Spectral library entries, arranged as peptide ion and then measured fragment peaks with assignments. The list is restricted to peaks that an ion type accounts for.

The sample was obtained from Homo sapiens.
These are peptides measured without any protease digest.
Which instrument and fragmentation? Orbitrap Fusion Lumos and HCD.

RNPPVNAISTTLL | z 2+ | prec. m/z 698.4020
```text
pic 173.129 / 72 (internal-IS-CO)
pic 187.144 / 91 (internal-TL-CO)
pic 197.128 / 55 (internal-PV)
pic 201.123 / 79 (internal-IS)
pic 212.103 / 63 (internal-NP)
pic 215.139 / 136 (internal-TL)
pic 245.186 / 233 (y2+)
pic 271.151 / 138 (b2+)
pic 339.688 / 119 (b6++)
pic 375.206 / 959 (b7++)
pic 431.748 / 665 (b8++)
pic 466.259 / 113 (b9-H2O++)
pic 475.265 / 694 (b9++)
pic 516.783 / 60 (b10-H2O++)
pic 564.326 / 97 (b5+)
pic 567.307 / 516 (b11-H2O++)
pic 678.368 / 277 (b6+)
pic 721.411 / 59 (a7+)
pic 749.406 / 999 (b7+)
pic 834.497 / 168 (a8+)
pic 862.490 / 916 (b8+)
pic 931.510 / 120 (b9-H2O+)
pic 949.522 / 398 (b9+)
pic 1022.571 / 82 (a10+)
pic 1032.553 / 105 (b10-H2O+)
pic 1050.569 / 168 (b10+)
pic 1133.606 / 565 (b11-H2O+)
pic 1151.616 / 353 (b11+)
pic 1264.703 / 92 (b12+)
```
Confidence: confident, 99%

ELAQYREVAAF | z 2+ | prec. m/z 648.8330
```text
pic 120.081 / 640 (immonium F)
pic 136.076 / 147 (immonium Y)
pic 166.086 / 999 (y1+)
pic 215.139 / 656 (a2+)
pic 225.123 / 109 (b2-H2O+)
pic 237.123 / 525 (y2+)
pic 243.134 / 282 (b2+)
pic 692.373 / 154 (y6+)
pic 855.436 / 395 (y7+)
pic 872.427 / 255 (b7-H2O+)
pic 890.439 / 290 (b7+)
pic 961.515 / 186 (a8+)
pic 971.495 / 248 (b8-H2O+)
pic 983.495 / 312 (y8+)
pic 989.507 / 273 (b8+)
pic 1032.543 / 226 (a9+)
pic 1042.530 / 452 (b9-H2O+)
pic 1054.530 / 814 (y9+)
pic 1060.543 / 613 (b9+)
pic 1103.582 / 186 (a10+)
pic 1113.571 / 241 (b10-H2O+)
pic 1131.579 / 468 (b10+)
```
Confidence: confident, 99%

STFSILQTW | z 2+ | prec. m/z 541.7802
```text
pic 120.081 / 586 (immonium F)
pic 159.092 / 276 (immonium W)
pic 161.092 / 253 (a2+)
pic 171.076 / 61 (b2-H2O+)
pic 173.128 / 71 (internal-SI-CO)
pic 189.086 / 277 (b2+)
pic 199.180 / 97 (internal-IL-CO)
pic 201.123 / 96 (internal-SI)
pic 205.097 / 851 (y1+)
pic 227.175 / 66 (internal-IL)
pic 230.113 / 111 (internal-QT)
pic 235.107 / 91 (internal-FS)
pic 242.150 / 193 (internal-LQ)
pic 288.134 / 134 (y2-H2O+)
pic 306.145 / 999 (y2+)
pic 318.145 / 286 (b3-H2O+)
pic 330.181 / 129 (internal-FSI-H2O)
pic 336.156 / 73 (b3+)
pic 343.198 / 97 (internal-LQT)
pic 348.192 / 61 (internal-FSI)
pic 355.234 / 67 (internal-ILQ)
pic 405.176 / 407 (b4-H2O+)
pic 416.194 / 211 (y3-H2O+)
pic 423.187 / 156 (b4+)
pic 434.203 / 59 (y3+)
pic 461.275 / 84 (internal-FSIL)
pic 508.277 / 108 (a5+)
pic 518.261 / 307 (b5-H2O+)
pic 529.278 / 143 (y4-H2O+)
pic 536.272 / 76 (b5+)
pic 547.288 / 56 (y4+)
pic 729.394 / 98 (y6-H2O+)
pic 876.460 / 93 (y7-H2O+)
```
Confidence: confident, 99%

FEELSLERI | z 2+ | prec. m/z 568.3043
```text
pic 120.081 / 508 (immonium F)
pic 132.102 / 46 (y1+)
pic 173.128 / 34 (internal-LS-CO)
pic 201.123 / 32 (internal-LS)
pic 215.139 / 89 (internal-EL-CO)
pic 231.098 / 24 (internal-EE-CO)
pic 243.134 / 62 (internal-EL)
pic 249.123 / 601 (a2+)
pic 259.092 / 39 (internal-EE)
pic 277.118 / 509 (b2+)
pic 288.202 / 64 (y2+)
pic 406.160 / 223 (b3+)
pic 417.246 / 118 (y3+)
pic 519.248 / 47 (b4+)
pic 530.331 / 133 (y4+)
pic 599.351 / 25 (y5-H2O+)
pic 617.362 / 673 (y5+)
pic 730.445 / 433 (y6+)
pic 841.479 / 101 (y7-H2O+)
pic 859.488 / 999 (y7+)
pic 970.519 / 65 (y8-H2O+)
pic 988.531 / 225 (y8+)
```
Confidence: confident, 99%

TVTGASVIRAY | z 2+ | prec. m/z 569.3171
```text
pic 129.066 / 37 (internal-GA)
pic 136.076 / 142 (immonium Y)
pic 159.076 / 107 (internal-TG)
pic 173.129 / 732 (a2+)
pic 182.081 / 88 (y1+)
pic 201.123 / 305 (b2+)
pic 212.103 / 33 (internal-TGA-H2O)
pic 230.114 / 66 (internal-TGA)
pic 253.118 / 35 (y2+)
pic 302.171 / 40 (b3+)
pic 409.220 / 57 (y3+)
pic 460.253 / 52 (y9-H2O++)
pic 522.304 / 122 (y4+)
pic 560.309 / 57 (precursor-H2O++)
pic 621.374 / 94 (y5+)
pic 708.404 / 330 (y6+)
pic 779.444 / 128 (y7+)
pic 836.464 / 365 (y8+)
pic 919.501 / 36 (y9-H2O+)
pic 937.511 / 999 (y9+)
```
Confidence: confident, 99%

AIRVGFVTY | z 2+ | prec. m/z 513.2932
```text
pic 120.081 / 83 (immonium F)
pic 136.076 / 234 (immonium Y)
pic 157.134 / 52 (a2+)
pic 173.129 / 36 (internal-VT-CO)
pic 182.081 / 613 (y1+)
pic 185.128 / 24 (b2+)
pic 201.124 / 64 (internal-VT)
pic 265.118 / 72 (y2-H2O+)
pic 283.129 / 593 (y2+)
pic 304.166 / 16 (internal-VGF)
pic 322.697 / 22 (b6++)
pic 341.229 / 56 (b3+)
pic 364.188 / 27 (y3-H2O+)
pic 422.756 / 146 (b8++)
pic 440.299 / 19 (b4+)
pic 497.319 / 40 (b5+)
pic 504.287 / 101 (precursor-H2O++)
pic 616.393 / 94 (a6+)
pic 644.388 / 450 (b6+)
pic 715.462 / 539 (a7+)
pic 743.457 / 999 (b7+)
pic 816.510 / 171 (a8+)
pic 823.446 / 19 (y7-H2O+)
pic 826.494 / 143 (b8-H2O+)
pic 841.457 / 74 (y7+)
pic 844.504 / 531 (b8+)
```
Confidence: confident, 99%